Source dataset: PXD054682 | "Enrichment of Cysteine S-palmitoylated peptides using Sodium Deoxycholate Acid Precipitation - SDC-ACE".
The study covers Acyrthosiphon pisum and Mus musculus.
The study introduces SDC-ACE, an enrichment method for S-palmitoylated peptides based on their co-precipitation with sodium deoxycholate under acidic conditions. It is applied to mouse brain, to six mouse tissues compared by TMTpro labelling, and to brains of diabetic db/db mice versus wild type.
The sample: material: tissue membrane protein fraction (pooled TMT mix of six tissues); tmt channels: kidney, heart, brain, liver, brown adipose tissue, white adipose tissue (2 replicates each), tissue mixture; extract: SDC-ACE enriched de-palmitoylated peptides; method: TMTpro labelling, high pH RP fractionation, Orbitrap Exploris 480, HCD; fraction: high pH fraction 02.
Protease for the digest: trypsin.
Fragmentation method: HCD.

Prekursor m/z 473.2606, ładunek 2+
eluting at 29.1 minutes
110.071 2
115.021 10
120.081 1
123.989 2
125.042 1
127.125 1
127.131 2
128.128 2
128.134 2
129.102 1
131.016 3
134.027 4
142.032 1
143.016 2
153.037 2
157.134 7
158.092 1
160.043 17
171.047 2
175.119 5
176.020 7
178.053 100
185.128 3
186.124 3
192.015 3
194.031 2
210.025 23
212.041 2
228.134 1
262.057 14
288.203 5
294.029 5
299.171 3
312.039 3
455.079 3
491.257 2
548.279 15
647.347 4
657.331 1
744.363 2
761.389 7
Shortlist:
1. ALNVGGTSAR | secure
Modifications: none; Chemical formula: C38H68N14O14; Theoretical neutral mass: 944.5039 Da; Error: +2.9 ppm; Cleavages seen: 5 of 9; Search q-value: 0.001; Species: Mus musculus; Residues whose order the peaks leave open: A1-L2, G6-A9
Fragment ions: y1 = 175.119, y5 = 491.257, y6 = 548.279, y7 = 647.347, y8 = 761.389, b2 = 185.128, b3 = 299.171, y1-17 = 158.092, y8-17 = 744.363, a2 = 157.134